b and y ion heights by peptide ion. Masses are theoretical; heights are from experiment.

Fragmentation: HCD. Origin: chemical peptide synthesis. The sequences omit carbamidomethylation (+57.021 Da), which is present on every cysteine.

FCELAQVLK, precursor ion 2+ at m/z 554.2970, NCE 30
{147.113, 524} <y1>
{244.166, 237} <y4²⁺>
{260.197, 273} <y2>
{308.106, 491} <b2>
{359.265, 99} <y3>
{437.149, 210} <b3>
{480.763, 363} <y8²⁺>
{487.324, 87} <y4>
{558.361, 361} <y5>
{671.445, 439} <y6>
{800.488, 1000} <y7>
{960.518, 365} <y8>

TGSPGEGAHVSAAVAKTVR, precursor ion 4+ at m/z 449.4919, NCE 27
{159.076, 239} <b2>
{175.119, 18} <y1>
{246.108, 86} <b3>
{252.169, 9} <y4²⁺>
{274.187, 11} <y2>
{287.687, 26} <y5²⁺>
{337.221, 23} <y6²⁺>
{372.740, 14} <y7²⁺>
{375.235, 82} <y3>
{380.228, 25} <y11³⁺>
{408.259, 11} <y8²⁺>
{422.914, 39} <y13³⁺>
{447.209, 12} <b10²⁺>
{451.775, 78} <y9²⁺>
{465.928, 26} <y14³⁺>
{484.935, 209} <y15³⁺>
{501.309, 80} <y10²⁺>
{503.330, 79} <y4>
{517.286, 1000} <y16³⁺>
{546.297, 160} <y17³⁺>
{565.304, 23} <y18³⁺>
{569.838, 61} <y11²⁺>
{574.367, 112} <y5>
{633.867, 108} <y13²⁺>
{673.436, 35} <y6>
{698.389, 42} <y14²⁺>
{726.900, 191} <y15²⁺>
{744.473, 38} <y7>
{775.426, 56} <y16²⁺>
{815.510, 38} <y8>
{902.542, 87} <y9>
{1001.610, 21} <y10>

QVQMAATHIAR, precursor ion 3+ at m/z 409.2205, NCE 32
{175.119, 876} <y1>
{228.134, 184} <b2>
{246.156, 572} <y2>
{248.653, 828} <y4²⁺>
{299.177, 506} <y5²⁺>
{334.696, 280} <y6²⁺>
{356.193, 39} <b3>
{359.240, 1000} <y3>
{370.214, 392} <y7²⁺>
{435.734, 110} <y8²⁺>
{490.753, 200} <b9²⁺>
{496.299, 798} <y4>
{597.347, 564} <y5>
{668.384, 466} <y6>
{739.421, 555} <y7>

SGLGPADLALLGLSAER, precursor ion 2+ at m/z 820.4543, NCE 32
{145.061, 13} <b2>
{175.119, 78} <y1>
{258.145, 66} <b3>
{304.162, 29} <y2>
{315.166, 96} <b4>
{375.199, 78} <y3>
{412.219, 13} <b5>
{462.231, 243} <y4>
{483.256, 51} <b6>
{575.315, 126} <y5>
{598.283, 70} <b7>
{632.336, 1000} <y6>
{663.375, 189} <y13²⁺>
{691.886, 98} <y14²⁺>
{711.367, 50} <b8>
{745.420, 617} <y7>
{748.428, 18} <y15²⁺>
{782.404, 67} <b9>
{858.504, 606} <y8>
{895.488, 57} <b10>
{929.541, 758} <y9>
{1008.572, 32} <b11>
{1042.625, 344} <y10>
{1065.594, 12} <b12>
{1157.652, 334} <y11>
{1178.678, 4} <b13>
{1228.690, 101} <y12>
{1325.742, 253} <y13>
{1382.764, 143} <y14>

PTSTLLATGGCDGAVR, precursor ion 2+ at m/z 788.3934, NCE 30
{175.119, 557} <y1>
{199.108, 294} <b2>
{286.140, 162} <b3>
{387.187, 202} <b4>
{402.246, 333} <y4>
{500.271, 317} <b5>
{613.356, 182} <b6>
{677.304, 153} <y6>
{734.325, 88} <y7>
{791.346, 531} <y8>
{892.394, 687} <y9>
{963.431, 1000} <y10>
{1076.515, 749} <y11>
{1189.599, 207} <y12>
{1377.679, 138} <y14>

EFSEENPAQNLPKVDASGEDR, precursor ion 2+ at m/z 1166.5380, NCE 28
{175.119, 227} <y1>
{277.118, 38} <b2>
{290.146, 117} <y2>
{476.210, 120} <y4>
{493.193, 42} <b4>
{563.242, 95} <y5>
{622.235, 44} <b5>
{634.279, 495} <y6>
{736.278, 88} <b6>
{749.306, 330} <y7>
{798.902, 380} <y15²⁺>
{848.374, 159} <y8>
{855.924, 160} <y16²⁺>
{904.368, 70} <b8>
{920.445, 130} <y17²⁺>
{976.469, 70} <y9>
{984.966, 48} <y18²⁺>
{1028.483, 177} <y19²⁺>
{1073.522, 1000} <y10>
{1102.017, 56} <y20²⁺>
{1146.470, 66} <b10>
{1186.606, 143} <y11>
{1259.554, 221} <b11>
{1300.649, 198} <y12>
{1583.770, 72} <b14>
{1596.798, 171} <y15>
{1698.797, 93} <b15>

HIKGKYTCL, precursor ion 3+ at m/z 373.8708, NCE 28
{132.102, 804} <y1>
{251.150, 720} <b2>
{282.684, 60} <b5²⁺>
{292.133, 96} <y2>
{364.216, 262} <b6²⁺>
{379.245, 27} <b3>
{414.740, 845} <b7²⁺>
{435.231, 47} <y7²⁺>
{436.267, 603} <b4>
{494.755, 1000} <b8²⁺>
{564.362, 122} <b5>
{727.425, 95} <b6>
{828.473, 43} <b7>